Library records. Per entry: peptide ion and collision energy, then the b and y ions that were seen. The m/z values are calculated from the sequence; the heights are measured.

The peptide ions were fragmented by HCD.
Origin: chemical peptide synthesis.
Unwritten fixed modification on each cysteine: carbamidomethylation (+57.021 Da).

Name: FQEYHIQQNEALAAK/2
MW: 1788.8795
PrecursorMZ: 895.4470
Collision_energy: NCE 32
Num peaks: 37
147.113 59 y1
218.150 90 y2
276.134 95 b2
289.187 100 y3
402.271 44 y4
405.177 83 b3
473.308 32 y5
537.754 7 b8(2+)
568.240 15 b4
594.775 15 b9(2+)
602.351 10 y6
611.831 44 y11(2+)
659.297 68 b10(2+)
693.362 29 y12(2+)
694.815 44 b11(2+)
705.299 85 b5
716.394 24 y7
751.357 7 b12(2+)
757.884 17 y13(2+)
786.876 5 b13(2+)
818.383 76 b6
821.913 7 y14(2+)
822.394 7 b14(2+)
844.452 24 y8
946.442 46 b7
972.511 78 y9
1074.500 29 b8
1085.595 63 y10
1188.543 15 b9
1222.654 51 y11
1317.586 20 b10
1385.717 17 y12
1388.623 44 b11
1501.707 22 b12
1514.760 12 y13
1572.744 15 b13
1643.781 7 b14

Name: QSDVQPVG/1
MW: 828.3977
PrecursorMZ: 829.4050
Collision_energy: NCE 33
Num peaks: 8
175.108 32 y2
216.098 30 b2
272.160 100 y3
331.125 93 b3
400.219 22 y4
430.193 98 b4
558.252 53 b5
754.373 9 b7

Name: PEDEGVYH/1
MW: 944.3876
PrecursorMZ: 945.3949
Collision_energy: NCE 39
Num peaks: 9
156.077 100 y1
227.103 34 b2
319.140 93 y2
342.130 90 b3
471.172 31 b4
475.230 17 y4
528.194 62 b5
627.262 38 b6
719.299 10 y6

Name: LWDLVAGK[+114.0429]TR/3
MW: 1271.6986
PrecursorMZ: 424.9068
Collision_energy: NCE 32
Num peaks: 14
175.119 8 y1
259.656 6 y3(2+)
276.167 13 y2
288.167 3 y4(2+)
300.171 13 b2
323.685 3 y5(2+)
415.198 68 b3
518.305 16 y3
528.282 9 b4
575.326 63 y4
646.363 100 y5
745.432 25 y6
858.516 8 y7
973.543 3 y8

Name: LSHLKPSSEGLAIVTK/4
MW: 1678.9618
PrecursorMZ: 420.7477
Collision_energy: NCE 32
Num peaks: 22
147.113 47 y1
174.118 3 y3(2+)
201.123 14 b2
230.660 10 y4(2+)
248.160 100 y2
266.179 2 y5(2+)
338.182 36 b3
347.229 99 y3
425.743 3 b8(2+)
451.266 22 b4
460.313 43 y4
490.264 4 b9(2+)
518.775 50 b10(2+)
531.350 30 y5
575.317 15 b11(2+)
579.361 8 b5
610.835 6 b12(2+)
763.446 3 b7
850.478 2 b8
1036.542 21 b10
1149.626 1 b11
1220.663 2 b12

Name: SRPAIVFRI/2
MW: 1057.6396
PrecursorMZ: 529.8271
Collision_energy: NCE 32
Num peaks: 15
132.102 3 y1
244.140 41 b2
288.203 2 y2
408.261 20 y7(2+)
412.230 2 b4
435.271 4 y3
464.280 22 b8(2+)
486.311 3 y8(2+)
525.314 14 b5
534.340 11 y4
624.383 22 b6
647.424 9 y5
718.461 8 y6
771.451 10 b7
815.514 100 y7

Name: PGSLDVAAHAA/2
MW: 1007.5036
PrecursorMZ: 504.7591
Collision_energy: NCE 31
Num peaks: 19
155.081 46 b2
161.092 10 y2
242.114 45 b3
298.151 53 y3
355.198 12 b4
369.188 19 y4
424.717 100 b9(2+)
440.225 29 y5
460.235 37 b10(2+)
470.225 33 b5
539.294 30 y6
569.293 8 b6
640.330 10 b7
654.321 46 y7
711.367 41 b8
767.405 13 y8
848.426 6 b9
854.437 28 y9
911.458 55 y10

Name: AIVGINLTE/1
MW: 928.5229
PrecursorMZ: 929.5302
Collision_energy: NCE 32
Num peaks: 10
185.128 27 b2
249.108 25 y2
284.197 17 b3
341.218 100 b4
362.192 3 y3
454.302 16 b5
476.235 6 y4
568.345 23 b6
681.429 21 b7
745.409 5 y7

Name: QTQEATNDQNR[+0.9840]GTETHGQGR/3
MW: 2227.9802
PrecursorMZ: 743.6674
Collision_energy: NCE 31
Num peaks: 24
175.119 6 y1
230.114 28 b2
232.140 17 y2
277.643 13 y5(2+)
328.167 6 y6(2+)
360.199 7 y3
392.688 4 y7(2+)
417.220 38 y4
471.723 58 y9(2+)
554.279 33 y5
607.287 17 y11(2+)
655.327 29 y6
671.316 7 y12(2+)
723.316 64 b13(2+)
728.830 19 y13(2+)
784.370 23 y7
785.851 27 y14(2+)
836.375 55 y15(2+)
871.894 37 y16(2+)
885.417 17 y8
936.415 31 y17(2+)
942.439 100 y9
1000.444 7 y18(2+)
1099.524 7 y10